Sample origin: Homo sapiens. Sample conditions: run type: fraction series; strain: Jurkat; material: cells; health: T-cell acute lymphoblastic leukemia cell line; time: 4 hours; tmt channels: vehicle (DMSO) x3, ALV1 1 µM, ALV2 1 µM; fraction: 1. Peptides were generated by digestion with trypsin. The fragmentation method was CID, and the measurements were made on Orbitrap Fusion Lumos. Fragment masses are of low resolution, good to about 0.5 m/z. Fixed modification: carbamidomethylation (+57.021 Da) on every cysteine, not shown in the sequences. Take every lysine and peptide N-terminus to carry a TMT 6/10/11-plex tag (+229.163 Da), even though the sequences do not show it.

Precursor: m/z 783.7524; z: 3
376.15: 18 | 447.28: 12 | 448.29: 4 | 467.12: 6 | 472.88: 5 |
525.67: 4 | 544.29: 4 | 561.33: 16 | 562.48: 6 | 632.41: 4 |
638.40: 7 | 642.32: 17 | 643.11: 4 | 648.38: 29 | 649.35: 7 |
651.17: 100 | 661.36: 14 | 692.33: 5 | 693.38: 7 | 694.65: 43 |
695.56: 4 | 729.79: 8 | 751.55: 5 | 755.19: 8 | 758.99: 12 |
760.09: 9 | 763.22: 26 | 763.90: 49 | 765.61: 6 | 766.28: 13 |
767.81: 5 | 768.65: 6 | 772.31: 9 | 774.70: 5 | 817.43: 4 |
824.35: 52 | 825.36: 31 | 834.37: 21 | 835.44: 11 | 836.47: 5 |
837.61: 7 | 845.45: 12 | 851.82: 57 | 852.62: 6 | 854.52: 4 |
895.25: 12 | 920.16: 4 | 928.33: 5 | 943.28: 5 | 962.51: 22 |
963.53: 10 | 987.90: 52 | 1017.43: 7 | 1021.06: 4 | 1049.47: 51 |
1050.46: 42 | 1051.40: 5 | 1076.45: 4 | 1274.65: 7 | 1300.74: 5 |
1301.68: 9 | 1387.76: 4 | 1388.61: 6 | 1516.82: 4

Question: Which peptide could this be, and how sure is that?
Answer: STGWYPQPQIQWSNAK (prob. 99%)

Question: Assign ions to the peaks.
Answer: 376.15 y1 | 447.28 y2 | 561.33 y3 | 648.38 y4 | 834.37 y5 | 962.51 y6 | 1300.74 y9 | 651.17 y9^2 | 763.90 y11^2 | 845.45 y12^2 | 661.36 b4 | 824.35 b5 | 1049.47 b7 | 1274.65 b9 | 1387.76 b10 | 694.65 b10^2 | 851.82 b12^2 | 895.25 b13^2 | 987.90 b15^2 | 544.29 y3-NH3 | 817.43 y5-NH3 | 642.32 y9-NH3^2 or y9-H2O^2 | 448.29 y2+i | 562.48 y3+i | 649.35 y4+i | 825.36 b5+i | 835.44 y5+i | 963.53 y6+i | 1050.46 b7+i

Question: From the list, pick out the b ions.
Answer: b4, b5, b7, b9, b10, b12, b13 and b15.

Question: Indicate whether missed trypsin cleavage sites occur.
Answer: None.

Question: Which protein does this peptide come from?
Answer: Butyrophilin subfamily 3 member A2 (BTN3A2, P78410), residues 168 to 183.

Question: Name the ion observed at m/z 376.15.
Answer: The peak at m/z 376.15 belongs to y1, i.e. the last residue (K), charge 1+.